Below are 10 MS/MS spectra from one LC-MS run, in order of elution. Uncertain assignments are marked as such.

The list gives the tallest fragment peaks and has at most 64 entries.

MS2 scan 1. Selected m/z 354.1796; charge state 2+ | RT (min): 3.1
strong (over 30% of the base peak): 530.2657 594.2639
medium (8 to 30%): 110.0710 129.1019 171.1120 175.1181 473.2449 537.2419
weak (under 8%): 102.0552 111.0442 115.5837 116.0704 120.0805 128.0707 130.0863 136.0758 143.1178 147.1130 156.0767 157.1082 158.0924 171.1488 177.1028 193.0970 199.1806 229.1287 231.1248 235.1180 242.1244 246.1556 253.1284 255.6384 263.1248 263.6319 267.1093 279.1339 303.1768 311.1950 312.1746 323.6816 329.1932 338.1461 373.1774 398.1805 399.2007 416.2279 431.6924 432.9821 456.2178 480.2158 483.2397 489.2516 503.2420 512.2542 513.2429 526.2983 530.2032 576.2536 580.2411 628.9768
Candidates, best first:
1) IGGSM(+15.99)AR (98%)
Elemental formula: C27H50N10O10S | Theoretical neutral mass: 706.3432 Da | Bonds covered: 4 of 6
Annotated peaks: 530.2657 -> y6-CH4SO, 594.2639 -> y6, 473.2449 -> y5-CH4SO, 175.1181 -> y1, 537.2419 -> y5, 171.1120 -> b2, 143.1178 -> a2, 158.0924 -> y1-NH3, 246.1556 -> y2, 329.1932 -> y3-CH4SO, 157.1082 -> y1-H2O, 576.2536 -> y6-H2O, 229.1287 -> y2-NH3

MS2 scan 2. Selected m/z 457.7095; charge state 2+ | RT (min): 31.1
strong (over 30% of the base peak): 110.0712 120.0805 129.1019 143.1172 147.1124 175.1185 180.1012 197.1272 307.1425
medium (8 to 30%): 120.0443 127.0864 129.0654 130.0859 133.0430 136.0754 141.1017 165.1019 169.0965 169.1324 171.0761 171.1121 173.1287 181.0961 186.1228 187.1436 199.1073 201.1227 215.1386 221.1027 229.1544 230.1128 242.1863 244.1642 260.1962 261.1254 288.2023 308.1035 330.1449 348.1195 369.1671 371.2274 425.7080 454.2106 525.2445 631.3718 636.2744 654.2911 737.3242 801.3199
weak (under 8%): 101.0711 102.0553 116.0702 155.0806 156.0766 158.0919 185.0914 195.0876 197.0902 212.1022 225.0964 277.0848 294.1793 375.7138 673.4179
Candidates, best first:
1) LM(+15.99)EAFC(+57.02)K (99%)
Elemental formula: C39H63N9O12S2 | Theoretical neutral mass: 913.4038 Da | Bonds covered: 6 of 6
Annotated peaks: 129.1019 -> y1-H2O, 307.1425 -> y2, 147.1124 -> y1, 120.0805 -> immonium F, 197.1272 -> b2-CH4SO, 654.2911 -> y5, 130.0859 -> y1-NH3, 525.2445 -> y4, 261.1254 -> b2, 425.7080 -> prec-CH4SO 2+, 737.3242 -> y6-CH4SO, 133.0430 -> immonium C(cam), 801.3199 -> y6, 454.2106 -> y3, 636.2744 -> y5-H2O, 348.1195 -> int. M(+15.99)EA, 102.0553 -> immonium E

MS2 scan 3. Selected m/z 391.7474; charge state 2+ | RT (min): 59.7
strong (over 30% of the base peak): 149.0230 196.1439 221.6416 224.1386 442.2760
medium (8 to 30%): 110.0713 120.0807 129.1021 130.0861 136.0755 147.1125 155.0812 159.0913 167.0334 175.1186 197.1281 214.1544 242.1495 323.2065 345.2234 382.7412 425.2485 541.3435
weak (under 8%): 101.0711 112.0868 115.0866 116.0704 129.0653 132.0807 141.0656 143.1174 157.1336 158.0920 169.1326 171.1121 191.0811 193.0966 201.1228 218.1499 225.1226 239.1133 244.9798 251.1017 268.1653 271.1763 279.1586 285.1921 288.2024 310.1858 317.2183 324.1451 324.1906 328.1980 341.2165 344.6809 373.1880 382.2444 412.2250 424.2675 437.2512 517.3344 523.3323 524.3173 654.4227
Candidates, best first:
1) QLVPGLR (99%)
Elemental formula: C35H63N11O9 | Theoretical neutral mass: 781.4810 Da | Bonds covered: 6 of 6
Annotated peaks: 442.2760 -> y4, 224.1386 -> b2-H2O, 221.6416 -> y4 2+, 541.3435 -> y5, 175.1186 -> y1, 197.1281 -> int. VP, 214.1544 -> a2, 382.7412 -> prec-H2O 2+, 345.2234 -> y3, 425.2485 -> y4-NH3, 323.2065 -> b3-H2O, 242.1495 -> b2, 155.0812 -> int. PG, 268.1653 -> int. PGL, 158.0920 -> y1-NH3, 654.4227 -> y6, 143.1174 -> int. GL-CO, 225.1226 -> b2-NH3, 171.1121 -> int. GL, 341.2165 -> b3, 101.0711 -> a1, 169.1326 -> int. VP-CO, 112.0868 -> immonium R-NH3, 271.1763 -> y5 2+, 324.1906 -> b3-NH3, 328.1980 -> y3-NH3, 424.2675 -> y4-H2O, 288.2024 -> y2, 524.3173 -> y5-NH3

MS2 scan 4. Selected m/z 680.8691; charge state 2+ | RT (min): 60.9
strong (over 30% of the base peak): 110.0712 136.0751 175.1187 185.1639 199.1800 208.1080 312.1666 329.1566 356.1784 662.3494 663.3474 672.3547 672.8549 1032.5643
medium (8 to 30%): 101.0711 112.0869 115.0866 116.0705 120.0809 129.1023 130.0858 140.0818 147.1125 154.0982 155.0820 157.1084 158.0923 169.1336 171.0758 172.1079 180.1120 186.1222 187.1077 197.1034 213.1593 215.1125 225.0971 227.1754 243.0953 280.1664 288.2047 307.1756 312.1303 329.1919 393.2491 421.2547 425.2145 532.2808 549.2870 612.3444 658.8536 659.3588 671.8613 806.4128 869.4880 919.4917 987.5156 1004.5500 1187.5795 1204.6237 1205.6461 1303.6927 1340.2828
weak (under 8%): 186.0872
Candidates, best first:
1) RGDIIGVTGYPGR (99%)
Elemental formula: C59H97N19O18 | Theoretical neutral mass: 1359.7259 Da | Bonds covered: 9 of 12
Annotated peaks: 672.8549 -> prec-NH3 2+ M+1, 672.3547 -> prec-NH3 2+, 329.1566 -> b3, 312.1666 -> y3-NH3, 175.1187 -> y1, 1032.5643 -> b10, 136.0751 -> immonium Y, 312.1303 -> b3-NH3, 806.4128 -> y8, 329.1919 -> y3, 112.0869 -> immonium R-NH3, 671.8613 -> prec-H2O 2+, 1204.6237 -> y12, 612.3444 -> b6, 1004.5500 -> a10, 157.1084 -> y1-H2O, 919.4917 -> y9, 215.1125 -> y2-NH3, 197.1034 -> b2-NH3, 869.4880 -> b9, 158.0923 -> y1-NH3, 549.2870 -> y5, 425.2145 -> b4-NH3

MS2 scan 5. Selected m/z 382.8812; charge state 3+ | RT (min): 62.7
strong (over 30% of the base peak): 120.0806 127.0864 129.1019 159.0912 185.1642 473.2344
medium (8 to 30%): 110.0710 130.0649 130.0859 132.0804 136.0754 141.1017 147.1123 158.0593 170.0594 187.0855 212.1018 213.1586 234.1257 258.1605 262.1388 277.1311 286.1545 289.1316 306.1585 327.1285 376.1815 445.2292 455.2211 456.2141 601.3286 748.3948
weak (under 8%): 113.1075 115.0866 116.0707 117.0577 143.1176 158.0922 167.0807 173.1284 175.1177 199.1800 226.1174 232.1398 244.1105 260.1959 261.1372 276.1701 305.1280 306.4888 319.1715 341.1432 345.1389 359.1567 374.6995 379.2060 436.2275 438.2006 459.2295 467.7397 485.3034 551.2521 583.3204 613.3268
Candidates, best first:
1) IVWFKPNDK (99%)
Elemental formula: C56H83N13O13 | Theoretical neutral mass: 1145.6233 Da | Bonds covered: 7 of 8
Annotated peaks: 473.2344 -> y4, 185.1642 -> a2, 159.0912 -> immonium W, 129.1019 -> y1-H2O, 120.0806 -> immonium F, 147.1123 -> y1, 130.0859 -> y1-NH3, 748.3948 -> y6, 327.1285 -> int. PND, 601.3286 -> y5, 262.1388 -> y2, 286.1545 -> int. VW, 376.1815 -> y3, 455.2211 -> y4-H2O, 258.1605 -> int. VW-CO, 212.1018 -> int. PN, 213.1586 -> b2, 467.7397 -> y7 2+, 459.2295 -> y7-NH3 2+, 276.1701 -> int. FK, 583.3204 -> y5-H2O, 359.1567 -> y3-NH3, 374.6995 -> y6 2+

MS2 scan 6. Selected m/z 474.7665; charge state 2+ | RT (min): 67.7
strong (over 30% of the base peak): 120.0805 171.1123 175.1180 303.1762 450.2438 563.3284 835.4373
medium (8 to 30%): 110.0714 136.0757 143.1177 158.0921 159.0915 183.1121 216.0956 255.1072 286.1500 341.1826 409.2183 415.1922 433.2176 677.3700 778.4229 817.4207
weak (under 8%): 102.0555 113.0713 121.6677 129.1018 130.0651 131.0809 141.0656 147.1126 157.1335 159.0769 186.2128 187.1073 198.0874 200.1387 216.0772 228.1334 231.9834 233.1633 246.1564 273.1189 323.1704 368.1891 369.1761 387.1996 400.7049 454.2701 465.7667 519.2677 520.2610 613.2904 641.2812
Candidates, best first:
1) IGTNIFGAR (99%)
Elemental formula: C42H69N13O12 | Theoretical neutral mass: 947.5189 Da | Bonds covered: 8 of 8
Annotated peaks: 450.2438 -> y4, 835.4373 -> y8, 303.1762 -> y3, 175.1180 -> y1, 120.0805 -> immonium F, 171.1123 -> b2, 563.3284 -> y5, 677.3700 -> y6, 216.0956 -> int. TN, 778.4229 -> y7, 409.2183 -> y8-H2O 2+, 158.0921 -> y1-NH3, 433.2176 -> y4-NH3, 817.4207 -> y8-H2O, 255.1072 -> int. GTN-H2O, 143.1177 -> a2, 286.1500 -> y3-NH3, 198.0874 -> int. TN-H2O, 200.1387 -> int. NI-CO, 273.1189 -> int. GTN, 368.1891 -> b4-H2O, 246.1564 -> y2, 159.0769 -> int. GT, 369.1761 -> b4-NH3, 141.0656 -> int. GT-H2O, 228.1334 -> int. NI, 131.0809 -> int. GT-CO

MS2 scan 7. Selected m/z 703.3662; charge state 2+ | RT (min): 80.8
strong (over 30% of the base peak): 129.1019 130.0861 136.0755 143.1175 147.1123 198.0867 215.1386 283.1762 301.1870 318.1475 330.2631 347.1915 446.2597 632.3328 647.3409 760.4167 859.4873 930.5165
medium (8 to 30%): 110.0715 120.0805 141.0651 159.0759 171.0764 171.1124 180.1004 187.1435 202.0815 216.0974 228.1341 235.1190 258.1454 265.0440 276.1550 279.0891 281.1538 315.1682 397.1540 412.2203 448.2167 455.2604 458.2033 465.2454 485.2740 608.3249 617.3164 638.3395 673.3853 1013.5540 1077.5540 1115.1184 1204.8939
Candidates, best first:
1) GTGLM(+15.99)AVSNIVAEK (90%)
Elemental formula: C59H104N16O21S | Theoretical neutral mass: 1404.7283 Da | Bonds covered: 11 of 13
Annotated peaks: 760.4167 -> y7, 198.0867 -> b3-H2O, 147.1123 -> y1, 347.1915 -> y3, 930.5165 -> y9, 859.4873 -> y8, 129.1019 -> y1-H2O, 130.0861 -> y1-NH3, 143.1175 -> int. GL-CO, 446.2597 -> y4, 318.1475 -> int. GLM(+15.99), 216.0974 -> b3, 1013.5540 -> y10-CH4SO, 1077.5540 -> y10, 412.2203 -> b5-CH4SO, 276.1550 -> y2, 171.1124 -> int. GL, 202.0815 -> int. SN, 141.0651 -> b2-H2O, 458.2033 -> b5-H2O, 258.1454 -> y2-H2O, 673.3853 -> y6, 228.1341 -> int. NI, 159.0759 -> b2

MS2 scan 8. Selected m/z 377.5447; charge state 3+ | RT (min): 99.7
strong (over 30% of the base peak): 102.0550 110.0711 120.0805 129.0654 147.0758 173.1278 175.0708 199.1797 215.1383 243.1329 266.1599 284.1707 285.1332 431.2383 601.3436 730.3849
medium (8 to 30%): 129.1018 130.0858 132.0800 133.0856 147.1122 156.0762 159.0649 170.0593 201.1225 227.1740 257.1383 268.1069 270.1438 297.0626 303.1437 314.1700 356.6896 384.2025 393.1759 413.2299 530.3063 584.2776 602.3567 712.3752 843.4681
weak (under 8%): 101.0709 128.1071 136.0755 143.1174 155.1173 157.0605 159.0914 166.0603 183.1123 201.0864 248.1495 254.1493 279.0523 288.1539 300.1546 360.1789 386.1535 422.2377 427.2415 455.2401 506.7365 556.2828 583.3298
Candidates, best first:
1) SSILEAVFHK (99%)
Elemental formula: C52H83N13O15 | Theoretical neutral mass: 1129.6132 Da | Bonds covered: 8 of 9
Annotated peaks: 173.1278 -> int. SI-CO, 147.0758 -> a2, 110.0711 -> immonium H, 285.1332 -> int. FH, 102.0550 -> immonium E, 284.1707 -> y2, 199.1797 -> int. IL-CO, 601.3436 -> y5, 266.1599 -> y2-H2O, 215.1383 -> int. LE-CO, 431.2383 -> y3, 243.1329 -> int. LE, 730.3849 -> y6, 120.0805 -> immonium F, 175.0708 -> b2, 147.1122 -> y1, 129.1018 -> y1-H2O, 201.1225 -> int. SI, 843.4681 -> y7, 270.1438 -> b3-H2O, 130.0858 -> y1-NH3, 227.1740 -> int. IL, 257.1383 -> int. FH-CO, 314.1700 -> int. LEA, 530.3063 -> y4, 712.3752 -> y6-H2O, 356.6896 -> y6-H2O 2+, 413.2299 -> y7-H2O 2+, 384.2025 -> int. VFH, 201.0864 -> int. EA, 422.2377 -> y7 2+, 157.0605 -> b2-H2O, 300.1546 -> int. EAV, 183.1123 -> int. SI-H2O, 455.2401 -> int. AVFH, 288.1539 -> b3

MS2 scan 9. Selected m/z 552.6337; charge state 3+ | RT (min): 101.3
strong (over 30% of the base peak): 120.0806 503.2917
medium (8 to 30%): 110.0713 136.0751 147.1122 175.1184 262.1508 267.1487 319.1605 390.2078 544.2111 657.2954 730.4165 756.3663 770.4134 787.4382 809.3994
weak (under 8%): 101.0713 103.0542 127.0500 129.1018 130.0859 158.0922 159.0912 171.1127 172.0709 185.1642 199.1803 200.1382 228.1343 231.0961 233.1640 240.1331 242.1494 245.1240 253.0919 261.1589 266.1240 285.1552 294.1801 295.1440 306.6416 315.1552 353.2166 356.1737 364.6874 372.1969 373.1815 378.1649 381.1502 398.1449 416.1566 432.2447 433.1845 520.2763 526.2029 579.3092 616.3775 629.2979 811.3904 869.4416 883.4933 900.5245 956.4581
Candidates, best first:
1) YDHQLVIGNLLQSR (99%)
Elemental formula: C73H118N22O22 | Theoretical neutral mass: 1654.8791 Da | Bonds covered: 11 of 13
Annotated peaks: 503.2917 -> y4, 390.2078 -> y3, 787.4382 -> y7, 657.2954 -> b5, 136.0751 -> immonium Y, 110.0713 -> immonium H, 756.3663 -> b6, 544.2111 -> b4, 175.1184 -> y1, 262.1508 -> y2, 770.4134 -> y7-NH3, 730.4165 -> y6, 285.1552 -> int. IGN, 616.3775 -> y5, 172.0709 -> int. GN, 266.1240 -> int. HQ, 416.1566 -> b3, 900.5245 -> y8, 158.0922 -> y1-NH3, 200.1382 -> int. NL-CO, 373.1815 -> y3-NH3, 372.1969 -> y3-H2O, 242.1494 -> int. QL, 101.0713 -> immonium Q, 245.1240 -> y2-NH3, 381.1502 -> int. DHQ, 629.2979 -> a5, 869.4416 -> b7, 253.0919 -> int. DH, 398.1449 -> b3-H2O, 171.1127 -> int. IG, 526.2029 -> b4-H2O, 883.4933 -> y8-NH3, 228.1343 -> int. NL

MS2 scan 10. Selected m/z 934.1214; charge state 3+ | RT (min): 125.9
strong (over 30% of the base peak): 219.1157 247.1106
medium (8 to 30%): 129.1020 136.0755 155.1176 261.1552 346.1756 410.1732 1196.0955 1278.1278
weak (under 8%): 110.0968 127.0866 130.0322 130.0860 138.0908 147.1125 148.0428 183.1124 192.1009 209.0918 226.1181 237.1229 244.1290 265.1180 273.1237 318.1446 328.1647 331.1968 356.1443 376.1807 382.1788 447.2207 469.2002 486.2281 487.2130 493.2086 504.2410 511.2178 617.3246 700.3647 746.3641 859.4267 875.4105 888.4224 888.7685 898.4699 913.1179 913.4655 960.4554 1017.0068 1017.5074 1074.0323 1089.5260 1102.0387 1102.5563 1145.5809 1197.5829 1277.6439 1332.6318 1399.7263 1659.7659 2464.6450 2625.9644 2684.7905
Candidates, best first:
1) M(+15.99)IYTSGVISDITREETLEELQDNK (75%)
2) M(+15.99)IYSTGVISDITREETLEELQDNK (15%)
These differ by one swap of neighbours.
Annotated peaks, taking the likeliest candidate: 136.0755 -> immonium Y, 261.1552 -> y2, 129.1020 -> y1-H2O, 617.3246 -> y5, 376.1807 -> y3, 1017.5074 -> y17 2+ M+1, 960.4554 -> y16 2+, 1017.0068 -> y17 2+, 504.2410 -> y4, 147.1125 -> y1, 487.2130 -> y4-NH3, 746.3641 -> y6, 244.1290 -> y2-NH3, 875.4105 -> y7, 859.4267 -> y14 2+, 486.2281 -> y4-H2O, 130.0860 -> y1-NH3, 1089.5260 -> y9

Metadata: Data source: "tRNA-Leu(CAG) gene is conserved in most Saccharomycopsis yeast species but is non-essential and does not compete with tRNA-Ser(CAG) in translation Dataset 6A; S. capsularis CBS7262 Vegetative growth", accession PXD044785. Sample from Saccharomycopsis capsularis. Experimental condition: strain: CBS7262; material: cells; time: vegetative growth, 3 days; medium: YPD agar. The proteins were cleaved with trypsin. Fragment spectra were generated by HCD and measured on Q Exactive.